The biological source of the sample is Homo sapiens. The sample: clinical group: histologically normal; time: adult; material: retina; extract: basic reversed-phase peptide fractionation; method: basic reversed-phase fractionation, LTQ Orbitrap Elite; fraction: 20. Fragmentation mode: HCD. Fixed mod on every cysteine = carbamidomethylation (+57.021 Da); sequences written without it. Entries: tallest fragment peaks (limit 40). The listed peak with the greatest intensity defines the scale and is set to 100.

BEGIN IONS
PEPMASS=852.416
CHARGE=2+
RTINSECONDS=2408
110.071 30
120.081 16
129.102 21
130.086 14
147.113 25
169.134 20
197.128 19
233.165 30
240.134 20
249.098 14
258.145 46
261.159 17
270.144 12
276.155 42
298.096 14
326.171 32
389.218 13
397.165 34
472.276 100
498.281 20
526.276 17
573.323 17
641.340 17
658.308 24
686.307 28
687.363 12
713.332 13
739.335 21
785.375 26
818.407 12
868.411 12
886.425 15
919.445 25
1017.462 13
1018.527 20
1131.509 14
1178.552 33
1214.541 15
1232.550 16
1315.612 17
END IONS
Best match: FLQHCVTMNTPVEK
Certainty: almost certain, 99%
Molecular formula: C74H118N20O22S2
Species: Homo sapiens
Measured neutral mass: 1702.817 Da
Annotated peaks: [(147.113, "y1"), (276.155, "y2"), (472.276, "y4"), (573.323, "y5"), (687.363, "y6"), (818.407, "y7"), (1018.527, "y9"), (1178.552, "y10"), (1315.612, "y11"), (658.308, "y11++"), (261.159, "b2"), (389.218, "b3"), (526.276, "b4"), (686.307, "b5"), (785.375, "b6"), (886.425, "b7"), (1017.462, "b8"), (1131.509, "b9"), (1232.550, "b10"), (129.102, "y1-H2O"), (130.086, "y1-NH3"), (258.145, "y2-H2O"), (713.332, "y12-H2O++"), (868.411, "b7-H2O"), (1214.541, "b10-H2O"), (233.165, "a2"), (498.281, "a4"), (169.134, "internal PV-CO"), (197.128, "internal PV"), (298.096, "internal HC"), (326.171, "internal PVE"), (397.165, "internal HCV"), (110.071, "immonium H"), (120.081, "immonium F")]